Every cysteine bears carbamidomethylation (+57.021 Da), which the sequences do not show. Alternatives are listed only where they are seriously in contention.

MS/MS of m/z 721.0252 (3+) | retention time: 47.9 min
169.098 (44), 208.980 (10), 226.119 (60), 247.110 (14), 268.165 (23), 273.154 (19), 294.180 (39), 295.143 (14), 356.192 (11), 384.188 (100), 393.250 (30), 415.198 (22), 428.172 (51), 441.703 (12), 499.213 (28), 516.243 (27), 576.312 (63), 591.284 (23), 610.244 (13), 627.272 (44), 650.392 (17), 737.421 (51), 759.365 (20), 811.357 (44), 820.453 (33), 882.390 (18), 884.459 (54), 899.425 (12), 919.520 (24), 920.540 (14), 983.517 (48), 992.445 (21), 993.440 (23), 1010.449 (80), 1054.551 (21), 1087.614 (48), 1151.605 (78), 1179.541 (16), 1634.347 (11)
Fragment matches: 294.18 [y2], 393.25 [y3], 650.39 [y6], 737.42 [y7], 884.46 [y8], 983.52 [y9], 1054.55 [y10], 1151.61 [y11], 576.31 [y11^2+], 384.19 [b4], 811.36 [b8], 882.39 [b9], 1010.45 [b10], 820.45 [y8-64], 919.52 [y9-64], 1087.61 [y11-64], 992.45 [b10-18], 993.44 [b10-17], 356.19 [a4], 169.10 [PA internal], 226.12 [PQ internal], 247.11 [VM(ox) internal], 268.17 [PAV internal], 415.20 [PAVM(ox) internal], 499.21 [PSQDA internal], 627.27 [PSQDAQ internal]
Peptide call: TGPQPSQDAQPAVM(ox)SSAVVFK
Assignment confidence: 99%
Close rivals: none found
Modifications: oxidation on M14 | Molecular formula: C93H149N25O32S | Share of listed intensity explained: 81% | Organism: Pseudomonas aeruginosa | Observed mass: 2160.054 Da | Residues the ladder does not order: T1-Q4, P5-D8, S16-V18, F20-K21

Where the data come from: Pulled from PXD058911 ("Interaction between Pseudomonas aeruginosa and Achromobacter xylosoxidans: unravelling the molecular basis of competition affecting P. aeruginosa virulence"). Species in the dataset: Pseudomonas aeruginosa and Achromobacter xylosoxidans. Proteins were run briefly into SDS-PAGE, excised as a single band, trypsin-digested, and the peptides analysed label-free by LC-MS/MS on a Q Exactive HF. The protease used was trypsin. Spectra were acquired on Q Exactive HF.